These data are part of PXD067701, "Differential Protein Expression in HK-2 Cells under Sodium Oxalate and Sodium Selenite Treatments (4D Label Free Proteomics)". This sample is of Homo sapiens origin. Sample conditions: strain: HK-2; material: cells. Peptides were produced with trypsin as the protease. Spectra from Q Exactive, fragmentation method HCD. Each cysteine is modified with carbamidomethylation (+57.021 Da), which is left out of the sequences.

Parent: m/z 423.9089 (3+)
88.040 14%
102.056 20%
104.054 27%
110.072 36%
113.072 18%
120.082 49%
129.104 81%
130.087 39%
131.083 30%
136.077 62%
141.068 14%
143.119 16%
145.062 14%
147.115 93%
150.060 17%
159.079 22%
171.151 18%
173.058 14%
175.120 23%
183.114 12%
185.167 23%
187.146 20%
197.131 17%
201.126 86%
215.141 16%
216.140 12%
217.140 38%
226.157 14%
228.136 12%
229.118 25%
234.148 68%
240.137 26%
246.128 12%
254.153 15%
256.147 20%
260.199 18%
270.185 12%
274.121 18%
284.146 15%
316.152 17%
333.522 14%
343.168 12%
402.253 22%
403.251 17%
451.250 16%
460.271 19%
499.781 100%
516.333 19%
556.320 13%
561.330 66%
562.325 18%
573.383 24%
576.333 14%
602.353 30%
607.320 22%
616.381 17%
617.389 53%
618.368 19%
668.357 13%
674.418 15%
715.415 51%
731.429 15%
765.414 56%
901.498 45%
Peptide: GTLPWLRPDSK 99%
Modifications: none; Formula: C58H92N16O16; Theoretical neutral mass: 1268.6877 Da; Precursor mass error: +13.5 ppm; Intensity explained: 38%; Bond coverage: 6 of 10; Precursor neutral mass: 1268.705 Da; Order not shown by the fragments: G1-T2, L6-D9
Identified fragments: 88.04 imm. D, 129.10 y1-H2O, 130.09 y1-NH3, 131.08 a2, 141.07 b2-H2O, 147.12 y1, 159.08 b2, 216.14 y2-H2O, 234.15 y2, 254.15 b3-H2O, 333.52 y8+++, 451.25 y7++, 499.78 y8++, 556.32 y9++, 715.42 y6, 765.41 int PWLRPD, 901.50 y7